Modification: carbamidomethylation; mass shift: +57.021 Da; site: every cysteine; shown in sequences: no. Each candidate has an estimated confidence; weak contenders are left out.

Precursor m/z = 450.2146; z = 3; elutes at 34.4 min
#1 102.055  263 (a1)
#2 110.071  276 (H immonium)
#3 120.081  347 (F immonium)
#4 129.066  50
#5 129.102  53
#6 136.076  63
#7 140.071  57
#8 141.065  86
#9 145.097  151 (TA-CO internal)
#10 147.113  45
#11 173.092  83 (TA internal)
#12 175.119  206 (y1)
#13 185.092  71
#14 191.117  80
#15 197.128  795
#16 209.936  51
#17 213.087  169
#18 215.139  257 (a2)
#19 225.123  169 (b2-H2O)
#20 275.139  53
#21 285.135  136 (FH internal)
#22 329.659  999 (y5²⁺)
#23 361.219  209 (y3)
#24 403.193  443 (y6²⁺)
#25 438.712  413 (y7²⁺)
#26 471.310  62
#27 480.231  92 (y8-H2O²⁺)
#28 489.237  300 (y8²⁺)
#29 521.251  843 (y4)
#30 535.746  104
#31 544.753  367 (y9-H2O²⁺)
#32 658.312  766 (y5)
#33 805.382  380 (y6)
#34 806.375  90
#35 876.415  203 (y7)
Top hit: ELETAFHCSVR
Match probability: 99%
Close rivals: none
Theoretical neutral mass: 1347.6241 Da; Precursor mass error: -1.6 ppm; Matched intensity: 79%; Bonds covered: 7 of 10; Taxon: Toxoplasma gondii; Precursor neutral mass: 1347.622 Da; Order not shown by the fragments: E1-E3, S9-V10

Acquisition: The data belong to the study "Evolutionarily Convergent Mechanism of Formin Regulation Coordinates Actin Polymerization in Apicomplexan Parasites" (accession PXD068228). The sample under study is from Toxoplasma gondii ME49. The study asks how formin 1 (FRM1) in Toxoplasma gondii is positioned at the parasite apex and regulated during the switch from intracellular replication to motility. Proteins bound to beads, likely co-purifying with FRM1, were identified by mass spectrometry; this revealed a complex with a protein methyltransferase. Recorded for this sample: strain: ME49; extract: in-gel tryptic digest. Digest: trypsin. Recorded on Orbitrap Eclipse.